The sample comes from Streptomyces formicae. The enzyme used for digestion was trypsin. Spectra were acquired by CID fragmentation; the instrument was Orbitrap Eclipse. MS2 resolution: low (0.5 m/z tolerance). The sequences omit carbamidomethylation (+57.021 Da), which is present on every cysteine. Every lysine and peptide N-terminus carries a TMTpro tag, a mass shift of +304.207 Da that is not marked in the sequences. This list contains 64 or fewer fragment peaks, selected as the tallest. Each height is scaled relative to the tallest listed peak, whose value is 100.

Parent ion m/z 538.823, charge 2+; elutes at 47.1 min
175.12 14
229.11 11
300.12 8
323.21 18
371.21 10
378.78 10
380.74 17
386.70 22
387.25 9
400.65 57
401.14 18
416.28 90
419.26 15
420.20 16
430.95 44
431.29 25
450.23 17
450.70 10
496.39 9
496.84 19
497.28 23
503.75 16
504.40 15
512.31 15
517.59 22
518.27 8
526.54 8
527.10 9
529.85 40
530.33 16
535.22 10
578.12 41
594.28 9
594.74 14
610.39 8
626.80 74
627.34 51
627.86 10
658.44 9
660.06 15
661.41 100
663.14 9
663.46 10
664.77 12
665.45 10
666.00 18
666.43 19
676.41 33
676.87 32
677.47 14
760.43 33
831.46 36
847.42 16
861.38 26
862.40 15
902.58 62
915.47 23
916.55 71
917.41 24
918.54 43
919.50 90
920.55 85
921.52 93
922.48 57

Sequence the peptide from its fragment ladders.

Converting the precursor at m/z 538.823 (2+) to neutral mass gives 1075.631 Da.

Starting from water plus a proton (19.018), the y series reads from the C-terminus:
y1 175.12: +156.10 = R
y? 416.28: +241.16 = a gap, perhaps L/I + Q
y? 658.44: +242.16 = a gap, perhaps E + L/I, or N + Q
Whole peptide (MH+) minus the last y ion: 418.20 = N with the terminal +304.21

Here is the b series, read from the N-terminus and starting from a proton (1.007):
b1 419.26: +418.25 = N with the terminal +304.21
b3 661.41: +242.15 = a gap, perhaps E + L/I, or N + Q
b4 760.43: +99.02 = V
b5 831.46: +71.03 = A
b6 902.58: +71.12 = A
From the last b ion to the whole peptide (MH+ - H2O): 156.05 = R

Partial sequence: N<242.15>VAAR.

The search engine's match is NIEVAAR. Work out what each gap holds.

- IE: calculated 242.127, observed 242.15
The whole peptide comes to 1075.631 Da, against 1075.631 measured.

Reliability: fairly confident
Fragment matches:
  175.12 y1
  416.28 y4
  658.44 y6
  419.26 b1
  661.41 b3
  760.43 b4
  831.46 b5
  902.58 b6
  229.11 y2-NH3
  504.40 a2
  529.85 precursor-H2O^2+